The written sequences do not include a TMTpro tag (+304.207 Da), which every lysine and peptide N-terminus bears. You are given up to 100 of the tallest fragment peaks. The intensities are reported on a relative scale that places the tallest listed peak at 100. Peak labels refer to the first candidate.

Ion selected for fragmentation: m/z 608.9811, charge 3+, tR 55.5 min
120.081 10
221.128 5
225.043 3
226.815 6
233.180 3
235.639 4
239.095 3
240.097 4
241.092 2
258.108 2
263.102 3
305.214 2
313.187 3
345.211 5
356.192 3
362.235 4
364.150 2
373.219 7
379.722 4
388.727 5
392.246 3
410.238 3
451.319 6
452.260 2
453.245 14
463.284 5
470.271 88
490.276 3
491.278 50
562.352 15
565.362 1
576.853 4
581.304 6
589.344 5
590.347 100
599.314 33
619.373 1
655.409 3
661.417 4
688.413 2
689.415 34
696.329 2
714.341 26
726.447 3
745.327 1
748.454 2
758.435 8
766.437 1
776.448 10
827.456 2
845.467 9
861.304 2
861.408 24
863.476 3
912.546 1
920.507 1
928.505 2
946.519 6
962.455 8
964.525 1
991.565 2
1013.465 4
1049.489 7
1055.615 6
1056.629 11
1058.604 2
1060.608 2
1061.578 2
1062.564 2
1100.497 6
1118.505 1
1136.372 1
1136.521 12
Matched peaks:
* 373.22 = y3+ +PTR
* 470.27 = y4+ +P
* 235.64 = y4++
* 599.31 = y5+ +E
* 714.34 = y6+ +D
* 861.41 = y7+ +F
* 962.46 = y8+ +T
* 1049.49 = y9+ +S
* 1136.52 = y10+ +S
* 362.24 = b1+ +G
* 491.28 = b2+ +E
* 590.35 = b3+ +V
* 689.42 = b4+ +V
* 776.45 = b5+ +S
* 863.48 = b6+ +S
* 964.53 = b7+ +T
* 356.19 = y3-NH3+
* 452.26 = y4-H2O+
* 453.25 = y4-NH3+
* 581.30 = y5-H2O+
* 696.33 = y6-H2O+
* 1118.51 = y10-H2O+
* 758.44 = b5-H2O+
* 845.47 = b6-H2O+
* 946.52 = b7-H2O+
* 463.28 = a2+
* 562.35 = a3+
* 661.42 = a4+
* 748.45 = a5+
* 263.10 = FD internal
* 364.15 = TFD internal
* 120.08 = imm F
* 305.21 = intact tag
Putative IDs:
1. GEVVSSTFDEPPTR: 0.99
Theoretical neutral mass: 1823.9226 Da
Bonds covered: 11 of 13
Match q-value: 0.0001
Source protein: Transcription termination factor Rho (rho, Q6MRL2)
Location: 386-399

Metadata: Sample species: Bdellovibrio bacteriovorus HD100. The sample: strain: HD100 and K-12 MG1655; material: cell pellet; genotype: wild type; medium: Ca/HEPES buffer. The sample was digested using trypsin. Mass spectrometer used: Orbitrap Fusion Lumos.